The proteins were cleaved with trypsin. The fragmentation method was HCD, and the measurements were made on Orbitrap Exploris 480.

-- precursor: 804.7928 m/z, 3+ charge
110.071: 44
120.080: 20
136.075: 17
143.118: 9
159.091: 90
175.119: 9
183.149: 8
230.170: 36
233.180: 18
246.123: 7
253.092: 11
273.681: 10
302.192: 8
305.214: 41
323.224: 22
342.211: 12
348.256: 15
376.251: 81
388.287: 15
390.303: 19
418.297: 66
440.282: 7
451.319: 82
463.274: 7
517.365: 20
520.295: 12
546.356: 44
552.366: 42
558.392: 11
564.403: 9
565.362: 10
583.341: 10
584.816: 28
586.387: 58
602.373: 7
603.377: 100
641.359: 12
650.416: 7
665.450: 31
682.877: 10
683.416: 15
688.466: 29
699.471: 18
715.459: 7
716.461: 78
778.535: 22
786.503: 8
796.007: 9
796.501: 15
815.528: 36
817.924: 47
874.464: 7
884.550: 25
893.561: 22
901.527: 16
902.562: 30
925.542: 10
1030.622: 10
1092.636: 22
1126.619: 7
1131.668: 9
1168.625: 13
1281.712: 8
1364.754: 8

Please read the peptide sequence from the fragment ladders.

The precursor's neutral mass is 2411.357 Da, given m/z 804.7928 and charge 3+.

y-ion ladder, read starting at the C-terminus, from H2O plus a proton (19.018):
y1 451.319: +432.301 = K(+304.21)
y2 552.366: +101.047 = T
y3 665.450: +113.084 = L/I
y4 778.535: +113.085 = L/I
y5 893.561: +115.026 = D
y6 1030.622: +137.061 = H
y7 1131.668: +101.046 = T
Mass difference, last y ion to MH+: 1280.70 = an unassigned stretch

b fragments, read from the N-terminus, starting with one proton (1.007):
b1 418.297: +417.290 = L/I with the terminal +304.21
b2 546.356: +128.059 = Q
b3 683.416: +137.060 = H
b4 796.501: +113.085 = L/I
b5 925.542: +129.041 = E
b7 1168.625: +243.083 = a gap that fits D + Q, or E + N, or G + W (order open)
b8 1281.712: +113.087 = L/I

Together the steps give [TMTpro]-LQHLE[243.083]LTHDLLTK[TMTpro], with each open stretch written as its mass. Mass does not tell L from I, so L stands for either.

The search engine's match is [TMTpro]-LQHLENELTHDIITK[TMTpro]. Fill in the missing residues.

243.083 = NE (calculated 243.086)
Whole peptide: calculated 2411.367 Da, measured 2411.357.

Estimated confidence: 99%
What each peak is: 451.319: y1, 552.366: y2, 665.450: y3, 778.535: y4, 893.561: y5, 1030.622: y6, 1131.668: y7, 418.297: b1, 546.356: b2, 683.416: b3, 342.211: b3^2, 796.501: b4, 925.542: b5, 463.274: b5^2, 520.295: b6^2, 1168.625: b7, 584.816: b7^2, 1281.712: b8, 641.359: b8^2, 817.924: b11^2, 874.464: b12^2, 1364.754: b9-H2O, 682.877: b9-H2O^2, 390.303: a1, 110.071: immonium H, 305.214: intact tag